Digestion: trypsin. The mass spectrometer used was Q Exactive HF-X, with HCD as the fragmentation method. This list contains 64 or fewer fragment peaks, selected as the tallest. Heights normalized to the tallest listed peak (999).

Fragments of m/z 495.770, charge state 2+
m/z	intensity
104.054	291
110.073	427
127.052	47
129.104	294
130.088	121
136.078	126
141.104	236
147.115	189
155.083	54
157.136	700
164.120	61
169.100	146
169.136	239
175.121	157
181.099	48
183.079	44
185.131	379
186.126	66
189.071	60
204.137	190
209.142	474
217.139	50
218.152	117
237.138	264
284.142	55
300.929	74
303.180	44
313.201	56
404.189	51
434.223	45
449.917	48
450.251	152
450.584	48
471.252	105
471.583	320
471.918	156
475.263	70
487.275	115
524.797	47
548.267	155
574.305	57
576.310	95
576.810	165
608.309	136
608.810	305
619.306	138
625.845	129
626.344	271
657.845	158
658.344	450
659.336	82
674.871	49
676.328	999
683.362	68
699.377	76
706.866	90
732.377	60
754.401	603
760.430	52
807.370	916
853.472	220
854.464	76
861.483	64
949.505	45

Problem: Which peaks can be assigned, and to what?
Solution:
y1 +R: 175.121
y5: 683.362
y6 +A: 754.401
y7 +V: 853.472
b2 +HV: 237.138
a2: 209.142
immonium M: 104.054
immonium H: 110.073
immonium Y: 136.078

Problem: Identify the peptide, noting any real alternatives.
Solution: HVAMYLTR
Confidence: 0.98

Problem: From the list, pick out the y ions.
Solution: y1, y5, y6 and y7.

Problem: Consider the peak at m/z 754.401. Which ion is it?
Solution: m/z 754.401 is identified as y6, representing the last 6 residues (AMYLTR), charge 1+.